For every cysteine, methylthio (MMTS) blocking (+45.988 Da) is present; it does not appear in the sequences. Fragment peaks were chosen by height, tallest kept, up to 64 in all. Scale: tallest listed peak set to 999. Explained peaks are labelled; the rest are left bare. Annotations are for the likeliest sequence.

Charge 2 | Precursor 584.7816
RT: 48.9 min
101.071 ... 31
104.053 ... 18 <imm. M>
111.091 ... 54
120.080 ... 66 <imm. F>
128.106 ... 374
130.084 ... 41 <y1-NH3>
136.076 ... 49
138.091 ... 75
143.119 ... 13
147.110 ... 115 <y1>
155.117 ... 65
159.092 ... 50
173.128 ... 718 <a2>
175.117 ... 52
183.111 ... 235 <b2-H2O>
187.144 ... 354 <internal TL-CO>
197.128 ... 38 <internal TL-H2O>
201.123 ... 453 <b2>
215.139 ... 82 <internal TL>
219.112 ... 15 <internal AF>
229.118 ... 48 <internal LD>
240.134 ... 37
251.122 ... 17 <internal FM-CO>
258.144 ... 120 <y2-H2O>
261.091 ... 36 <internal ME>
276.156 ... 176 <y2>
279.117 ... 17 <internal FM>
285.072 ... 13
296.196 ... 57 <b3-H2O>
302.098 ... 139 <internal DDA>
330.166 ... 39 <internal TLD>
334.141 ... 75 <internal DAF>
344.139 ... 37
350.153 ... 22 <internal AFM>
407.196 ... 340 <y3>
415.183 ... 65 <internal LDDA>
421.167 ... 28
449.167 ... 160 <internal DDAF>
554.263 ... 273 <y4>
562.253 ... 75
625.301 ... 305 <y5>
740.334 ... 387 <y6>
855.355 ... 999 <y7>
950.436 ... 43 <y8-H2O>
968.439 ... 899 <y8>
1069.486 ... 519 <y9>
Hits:
1) VTLDDAFMEK [almost certain, 99%]
Modified residues: none | Chemical formula: C51H81N11O18S | Precursor mass error: +0.4 ppm | Bond coverage: 9 of 9 | Observed mass: 1167.549 Da | Order not fixed by the main ion series: none

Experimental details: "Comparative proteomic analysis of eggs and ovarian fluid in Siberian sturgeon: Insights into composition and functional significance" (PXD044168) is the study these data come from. organism=Acipenser baerii. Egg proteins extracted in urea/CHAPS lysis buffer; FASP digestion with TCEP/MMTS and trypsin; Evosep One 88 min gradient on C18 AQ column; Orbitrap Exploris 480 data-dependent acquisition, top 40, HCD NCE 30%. The peptides come from proteins digested with trypsin. The instrument used was Orbitrap Exploris 480.